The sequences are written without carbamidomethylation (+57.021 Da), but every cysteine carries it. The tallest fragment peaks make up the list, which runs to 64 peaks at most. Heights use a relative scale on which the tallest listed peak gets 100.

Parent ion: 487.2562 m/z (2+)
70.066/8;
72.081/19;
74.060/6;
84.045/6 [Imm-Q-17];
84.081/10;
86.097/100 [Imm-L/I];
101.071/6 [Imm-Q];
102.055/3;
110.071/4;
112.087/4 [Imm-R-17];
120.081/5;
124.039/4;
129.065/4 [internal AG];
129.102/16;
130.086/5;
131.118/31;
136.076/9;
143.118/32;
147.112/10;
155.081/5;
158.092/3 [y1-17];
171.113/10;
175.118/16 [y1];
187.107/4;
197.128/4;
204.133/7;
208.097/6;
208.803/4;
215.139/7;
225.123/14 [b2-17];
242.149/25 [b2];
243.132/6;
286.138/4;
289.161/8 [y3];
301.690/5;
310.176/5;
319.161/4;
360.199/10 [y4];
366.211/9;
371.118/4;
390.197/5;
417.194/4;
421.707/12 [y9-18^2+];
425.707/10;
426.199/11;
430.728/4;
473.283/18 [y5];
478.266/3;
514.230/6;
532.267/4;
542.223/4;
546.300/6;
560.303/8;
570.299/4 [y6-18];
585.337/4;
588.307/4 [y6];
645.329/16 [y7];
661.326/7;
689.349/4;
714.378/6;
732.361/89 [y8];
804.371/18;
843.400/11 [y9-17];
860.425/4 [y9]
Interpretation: LQSGDLAGGR
Estimated probability: 99%
Modified residues: none
Elemental formula: C39H68N14O15
Theoretical neutral mass: 972.4989 Da
Precursor mass error: -1.0 ppm
Bonds covered: 8 of 9
Protein match: endopeptidase La (RAM_06315, A0A9R0NSC4)
Location: 279-288
Species: Amycolatopsis mediterranei
Neutral mass: 972.498 Da
Stretches of unproven order: none
Apparently also in the isolation window: AVDEGLADGK, 2+, precursor 487.74. Ions: 147.112 is y1 | 171.113 is b2 | 204.133 is y2 | 286.138 is b3 | 319.161 is y3 | 390.197 is y4 | 560.303 is y6 | 689.349 is y7 | 804.371 is y8

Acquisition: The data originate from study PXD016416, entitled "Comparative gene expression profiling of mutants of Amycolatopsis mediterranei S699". The sample analysed here came from Amycolatopsis mediterranei S699. The sample: material: cells. Digestion of the proteins employed trypsin. Spectra from Q Exactive.